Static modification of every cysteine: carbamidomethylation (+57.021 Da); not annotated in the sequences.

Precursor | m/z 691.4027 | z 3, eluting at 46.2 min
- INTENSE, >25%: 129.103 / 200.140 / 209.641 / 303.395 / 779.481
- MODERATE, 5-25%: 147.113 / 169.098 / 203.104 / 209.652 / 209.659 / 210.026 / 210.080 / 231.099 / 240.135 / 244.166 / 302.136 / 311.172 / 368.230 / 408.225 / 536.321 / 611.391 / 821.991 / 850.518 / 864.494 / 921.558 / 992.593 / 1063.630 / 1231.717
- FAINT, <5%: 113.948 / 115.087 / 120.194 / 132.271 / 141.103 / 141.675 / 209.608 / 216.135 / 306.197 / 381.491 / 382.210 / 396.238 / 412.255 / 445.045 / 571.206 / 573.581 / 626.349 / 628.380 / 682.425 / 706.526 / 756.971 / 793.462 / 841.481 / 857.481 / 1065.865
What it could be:
1) TEAKPVSKPAAAAAPAPAAKPK (99%)
Elemental formula: C93H158N26O27
Calculated monoisotopic mass: 2071.1790 Da
Precursor error: +3.5 ppm
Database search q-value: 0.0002
Source protein: MICOS complex subunit Mic60 (Mitofilin, P91928)
Protein positions: 194-215
Organism: Drosophila melanogaster
Labelled peaks: 147.113 = y1 +K, 244.166 = y2 +P, 611.391 = y6, 306.197 = y6 2+, 682.425 = y7 +A, 779.481 = y8 +P, 850.518 = y9 +A, 921.558 = y10 +A, 992.593 = y11 +A, 1063.630 = y12 +A, 1231.717 = y14 +PA, 821.991 = y18 2+, 231.099 = b2 +TE, 302.136 = b3 +A, 626.349 = b6 +KPV, 841.481 = b8 +SK, 129.103 = y1-H2O, 203.104 = a2, 240.135 = internal PAA, 311.172 = internal PAAA, 368.230 = internal KPAA, 382.210 = internal PAAAA, 408.225 = internal PAPAA, 412.255 = internal KPVS, 536.321 = internal PAPAAK

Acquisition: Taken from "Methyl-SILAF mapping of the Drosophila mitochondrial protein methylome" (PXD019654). This one is from Drosophila melanogaster. Proteolytic enzyme: trypsin. Tandem mass spectra were obtained by HCD.